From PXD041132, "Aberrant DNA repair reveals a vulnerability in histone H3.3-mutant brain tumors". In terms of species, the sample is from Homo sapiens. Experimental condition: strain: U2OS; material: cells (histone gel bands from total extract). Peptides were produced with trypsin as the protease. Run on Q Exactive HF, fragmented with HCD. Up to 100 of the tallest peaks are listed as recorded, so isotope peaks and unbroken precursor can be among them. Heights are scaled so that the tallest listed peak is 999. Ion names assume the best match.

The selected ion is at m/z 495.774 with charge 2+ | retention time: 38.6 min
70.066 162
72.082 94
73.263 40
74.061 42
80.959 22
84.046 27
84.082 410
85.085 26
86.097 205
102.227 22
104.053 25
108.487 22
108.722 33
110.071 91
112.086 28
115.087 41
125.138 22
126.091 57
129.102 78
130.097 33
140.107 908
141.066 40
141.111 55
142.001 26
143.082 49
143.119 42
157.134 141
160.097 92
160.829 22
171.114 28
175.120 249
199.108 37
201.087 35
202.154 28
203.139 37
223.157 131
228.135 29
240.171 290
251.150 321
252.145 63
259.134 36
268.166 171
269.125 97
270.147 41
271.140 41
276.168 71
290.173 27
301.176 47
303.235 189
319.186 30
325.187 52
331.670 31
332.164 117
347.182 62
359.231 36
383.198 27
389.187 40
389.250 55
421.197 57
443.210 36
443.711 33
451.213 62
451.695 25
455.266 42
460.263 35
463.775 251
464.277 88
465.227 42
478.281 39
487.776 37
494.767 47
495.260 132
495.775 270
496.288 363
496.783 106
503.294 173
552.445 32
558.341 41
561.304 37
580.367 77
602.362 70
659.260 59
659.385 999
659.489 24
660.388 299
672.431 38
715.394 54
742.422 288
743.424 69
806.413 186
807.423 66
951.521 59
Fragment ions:
m/z 175.120: y1 +R
m/z 276.168: y2 +T
m/z 389.250: y3 +L
m/z 503.294: y4 +N
m/z 602.362: y5 +V
m/z 659.385: y6 +G
m/z 806.413: y7 +M(ox)
m/z 332.164: b2 +K(prop)M(ox)
m/z 389.187: b3 +G
m/z 742.422: y7-64
m/z 268.166: b2-64
m/z 325.187: b3-64
m/z 157.134: a1
m/z 463.775: parent-64(2+)
m/z 495.775: parent(2+)
m/z 271.140: int(GVN)
m/z 72.082: immonium V
m/z 74.061: immonium T
m/z 86.097: immonium L/I
m/z 104.053: immonium M
m/z 112.086: immonium R-17
m/z 464.277: parent-64(2+) isotope
m/z 660.388: y6 isotope
m/z 743.424: y7-64 isotope
m/z 807.423: y7 isotope
Rank 1: K(prop)M(ox)GVNLTR [85%]
Modified residues: propionylation on K1 and oxidation on M2; Chemical formula: C41H75N13O13S; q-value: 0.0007; Stretches of unproven order: none